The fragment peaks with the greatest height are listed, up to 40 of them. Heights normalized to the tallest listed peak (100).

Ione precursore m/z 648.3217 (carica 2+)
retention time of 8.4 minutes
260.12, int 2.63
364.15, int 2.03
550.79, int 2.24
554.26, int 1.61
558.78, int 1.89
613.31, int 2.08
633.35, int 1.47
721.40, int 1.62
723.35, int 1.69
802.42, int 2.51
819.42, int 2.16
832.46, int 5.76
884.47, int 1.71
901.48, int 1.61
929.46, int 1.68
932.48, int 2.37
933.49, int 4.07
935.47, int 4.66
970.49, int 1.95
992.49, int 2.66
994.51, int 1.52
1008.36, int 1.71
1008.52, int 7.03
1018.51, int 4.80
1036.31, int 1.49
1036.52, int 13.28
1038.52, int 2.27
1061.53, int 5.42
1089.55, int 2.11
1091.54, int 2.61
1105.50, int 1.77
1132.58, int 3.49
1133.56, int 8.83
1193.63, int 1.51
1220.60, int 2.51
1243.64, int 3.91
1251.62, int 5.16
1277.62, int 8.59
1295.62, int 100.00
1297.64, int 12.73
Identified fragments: {"260.12": "y3", "819.42": "y8", "932.48": "y9", "1061.53": "y10", "1132.58": "y11", "364.15": "b3", "633.35": "b5", "832.46": "b7", "935.47": "b8", "1036.52": "b9", "1133.56": "b10", "1220.60": "b11", "1018.51": "b9-H2O", "558.78": "b10-NH3++", "1008.52": "a9"}
Proposed sequence: YAELRAKCTPSG
Estimated probability: 99%
Modifications: none
Chemical formula: C55H90N16O18S
Precursor error: -4.0 ppm
Share of listed intensity explained: 29%
Backbone bonds with an ion: 10 of 11
Order not shown by the fragments: A6-K7

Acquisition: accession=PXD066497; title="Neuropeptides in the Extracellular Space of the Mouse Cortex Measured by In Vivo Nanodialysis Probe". Taxon: Mus musculus. There was no protease digestion in this experiment. The instrument used was timsTOF Pro.